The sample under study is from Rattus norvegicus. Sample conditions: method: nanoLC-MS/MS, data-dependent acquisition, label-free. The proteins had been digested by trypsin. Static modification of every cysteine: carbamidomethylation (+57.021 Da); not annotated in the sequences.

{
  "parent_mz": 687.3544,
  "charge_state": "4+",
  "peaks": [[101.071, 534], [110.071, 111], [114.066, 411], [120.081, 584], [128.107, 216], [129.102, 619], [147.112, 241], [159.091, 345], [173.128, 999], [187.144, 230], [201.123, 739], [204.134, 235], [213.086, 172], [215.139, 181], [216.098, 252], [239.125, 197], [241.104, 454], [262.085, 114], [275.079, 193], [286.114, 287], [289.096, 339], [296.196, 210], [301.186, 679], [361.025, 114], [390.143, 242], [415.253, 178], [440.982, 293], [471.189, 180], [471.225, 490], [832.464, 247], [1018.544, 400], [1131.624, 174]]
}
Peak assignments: 147.112 is y1 +K, 204.134 is y2 +G, 301.186 is y3 +P, 832.464 is y7, 1018.544 is y8 +W, 1131.624 is y9 +I, 201.123 is b2 +VT, 415.253 is b4 +IT, 129.102 is y1-H2O, 296.196 is b3-H2O, 173.128 is a2, 187.144 is TI-CO internal, 215.139 is TI internal, 216.098 is SQ internal, 262.085 is TC internal, 286.114 is GNN internal, 289.096 is CQ internal, 390.143 is TCQ internal, 101.071 is immonium Q, 120.081 is immonium F, 159.091 is immonium W
Top candidate: VTITCQASQDIGNNLIWFQQKPGK, very likely
Elemental formula: C121H192N34O37S
Monoisotopic mass: 2745.3908 Da
Error: -0.9 ppm
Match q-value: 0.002
Species: Rattus norvegicus
Measured neutral mass: 2745.388 Da